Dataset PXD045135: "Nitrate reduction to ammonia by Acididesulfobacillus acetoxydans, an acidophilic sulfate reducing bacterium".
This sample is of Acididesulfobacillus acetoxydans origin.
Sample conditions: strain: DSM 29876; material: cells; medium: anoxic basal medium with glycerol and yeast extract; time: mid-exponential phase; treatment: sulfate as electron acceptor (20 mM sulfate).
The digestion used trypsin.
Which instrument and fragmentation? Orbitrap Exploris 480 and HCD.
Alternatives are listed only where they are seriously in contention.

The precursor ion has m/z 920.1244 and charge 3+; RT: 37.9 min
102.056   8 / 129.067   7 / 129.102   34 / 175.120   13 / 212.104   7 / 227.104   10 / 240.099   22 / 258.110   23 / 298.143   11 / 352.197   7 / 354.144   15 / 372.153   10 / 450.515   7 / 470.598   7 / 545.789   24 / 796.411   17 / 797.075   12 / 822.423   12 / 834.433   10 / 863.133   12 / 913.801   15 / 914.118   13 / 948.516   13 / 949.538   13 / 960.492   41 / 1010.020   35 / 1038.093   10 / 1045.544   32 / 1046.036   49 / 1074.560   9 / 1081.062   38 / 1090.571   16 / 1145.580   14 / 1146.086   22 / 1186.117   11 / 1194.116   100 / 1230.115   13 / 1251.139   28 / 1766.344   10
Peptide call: EQNPEAAVYIFYKDLRAPGEYER - fairly high
Molecular formula: C125H184N32O39
Theoretical neutral mass: 2757.3398 Da
Precursor error: +4.2 ppm
Matched intensity: 75%
From protein: CoB--CoM heterodisulfide reductase 1 iron-sulfur subunit A (DEACI_0457, A0A8S0W1S7)
Location: 331-353
Species: Acididesulfobacillus acetoxydans
Precursor neutral mass: 2757.351 Da
Residues the ladder does not order: E1-Q2, Y9-I10, F11-D14, L15-E22
Peaks accounted for: 102.06 is a1, 175.12 is y1, 212.10 is internal NP, 227.10 is internal PE, 240.10 is b2-H2O, 258.11 is b2, 298.14 is internal PEA, 354.14 is b3-H2O, 372.15 is b3, 545.79 is y9++, 796.41 is y20+++, 822.42 is y13++, 914.12 is parent-H2O+++, 960.49 is y15++, 1010.02 is y16++, 1045.54 is y17++, 1046.04 is y17++ M+1, 1081.06 is y18++, 1090.57 is y9, 1145.58 is y19++, 1146.09 is y19++ M+1, 1194.12 is y20++, 1251.14 is y21++